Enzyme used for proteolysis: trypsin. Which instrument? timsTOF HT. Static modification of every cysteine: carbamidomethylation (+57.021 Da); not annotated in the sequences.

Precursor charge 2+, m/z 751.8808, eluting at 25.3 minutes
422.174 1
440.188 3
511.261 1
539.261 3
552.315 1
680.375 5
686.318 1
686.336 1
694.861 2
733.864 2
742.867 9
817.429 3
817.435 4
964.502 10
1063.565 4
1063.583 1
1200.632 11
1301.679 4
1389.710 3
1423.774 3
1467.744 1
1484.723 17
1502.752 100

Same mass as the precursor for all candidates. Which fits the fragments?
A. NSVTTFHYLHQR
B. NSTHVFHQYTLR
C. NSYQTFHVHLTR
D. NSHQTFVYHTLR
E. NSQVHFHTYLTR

Candidate B: NSTHVFHQYTLR.

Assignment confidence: 99%
Identified fragments: b4-H2O (422.174) | b4 (440.188) | a5 (511.261) | b5 (539.261) | y4 (552.315) | y5 (680.375) | b6 (686.318) | y11-NH3++ (686.336) | y11++ (694.861) | p-H2O++ (742.867) | y6 (817.429) | y7 (964.502) | y8 (1063.565) | y9 (1200.632) | y10 (1301.679) | p (1502.752)